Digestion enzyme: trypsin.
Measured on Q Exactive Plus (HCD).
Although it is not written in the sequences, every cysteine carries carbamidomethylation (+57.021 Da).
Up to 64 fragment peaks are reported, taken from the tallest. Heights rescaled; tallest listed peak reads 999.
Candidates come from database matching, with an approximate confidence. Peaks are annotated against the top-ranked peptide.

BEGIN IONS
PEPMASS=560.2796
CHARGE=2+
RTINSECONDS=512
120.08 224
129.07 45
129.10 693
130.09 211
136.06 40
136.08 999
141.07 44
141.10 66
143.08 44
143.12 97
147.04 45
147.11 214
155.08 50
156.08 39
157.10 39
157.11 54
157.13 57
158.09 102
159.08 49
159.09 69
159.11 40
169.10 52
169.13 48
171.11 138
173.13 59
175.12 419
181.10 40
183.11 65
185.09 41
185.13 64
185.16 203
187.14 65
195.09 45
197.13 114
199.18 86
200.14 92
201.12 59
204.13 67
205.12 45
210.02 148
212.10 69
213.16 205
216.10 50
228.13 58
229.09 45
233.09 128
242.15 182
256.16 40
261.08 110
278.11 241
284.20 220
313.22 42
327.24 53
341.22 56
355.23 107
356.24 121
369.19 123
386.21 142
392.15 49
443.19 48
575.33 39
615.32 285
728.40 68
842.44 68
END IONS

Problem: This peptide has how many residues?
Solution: Its length is 9 residues.

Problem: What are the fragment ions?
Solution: 175.12 y1, 386.21 y3, 615.32 y5, 728.40 y6, 842.44 y7, 278.11 b2, 392.15 b3, 157.11 y1-H2O, 158.09 y1-NH3, 369.19 y3-NH3, 261.08 b2-NH3, 136.08 Imm-Y

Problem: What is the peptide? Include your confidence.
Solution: YNNITQPNR - firm, 98%

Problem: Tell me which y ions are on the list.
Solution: y1, y3, y5, y6 and y7.